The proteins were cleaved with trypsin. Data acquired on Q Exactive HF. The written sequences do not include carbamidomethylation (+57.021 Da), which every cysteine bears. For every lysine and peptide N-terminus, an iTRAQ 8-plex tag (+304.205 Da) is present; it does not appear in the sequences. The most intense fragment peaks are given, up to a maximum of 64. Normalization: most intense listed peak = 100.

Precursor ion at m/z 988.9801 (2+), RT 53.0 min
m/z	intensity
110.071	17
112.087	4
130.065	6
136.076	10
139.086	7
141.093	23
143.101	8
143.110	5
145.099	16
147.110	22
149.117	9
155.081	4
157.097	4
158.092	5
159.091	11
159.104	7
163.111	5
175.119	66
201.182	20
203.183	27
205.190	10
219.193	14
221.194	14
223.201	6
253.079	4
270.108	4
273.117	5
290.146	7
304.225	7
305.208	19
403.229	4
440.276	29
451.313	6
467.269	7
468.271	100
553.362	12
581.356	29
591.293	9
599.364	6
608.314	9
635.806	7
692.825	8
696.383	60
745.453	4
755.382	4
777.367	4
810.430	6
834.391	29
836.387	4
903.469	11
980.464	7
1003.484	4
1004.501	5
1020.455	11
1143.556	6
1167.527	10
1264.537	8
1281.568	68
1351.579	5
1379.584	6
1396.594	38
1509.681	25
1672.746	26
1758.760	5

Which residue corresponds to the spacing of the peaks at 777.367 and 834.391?
The residue matching the gap of 57.024 is glycine (G), residue mass 57.021.

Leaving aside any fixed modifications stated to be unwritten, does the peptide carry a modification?
Yes, report deamidation on N3.

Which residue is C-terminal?
Residue: arginine (R).

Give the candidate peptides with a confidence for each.
YLN[+0.9840]NFGEGWGMIDR
Reliability: 0.99

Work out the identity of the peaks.
| m/z | ion |
|---|---|
| 112.087 | immonium R-17 |
| 136.076 | immonium Y |
| 158.092 | y1-17 |
| 159.091 | immonium W |
| 175.119 | y1 |
| 273.117 | y2-17 |
| 290.146 | y2 |
| 403.229 | y3 |
| 440.276 | a1 |
| 468.271 | b1 |
| 553.362 | a2 |
| 581.356 | b2 |
| 591.293 | y5 |
| 696.383 | b3 |
| 777.367 | y6 |
| 810.430 | b4 |
| 834.391 | y7 |
| 980.464 | precursor-17(2+) |
| 1020.455 | y9 |
| 1143.556 | b7 |
| 1167.527 | y10 |
| 1264.537 | y11-17 |
| 1281.568 | y11 |
| 1379.584 | y12-17 |
| 1396.594 | y12 |
| 1509.681 | y13 |

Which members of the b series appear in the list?
b1, b2, b3, b4 and b7.

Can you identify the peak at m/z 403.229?
m/z 403.229 is labelled y3, which refers to the last 3 residues (IDR), charge 1+.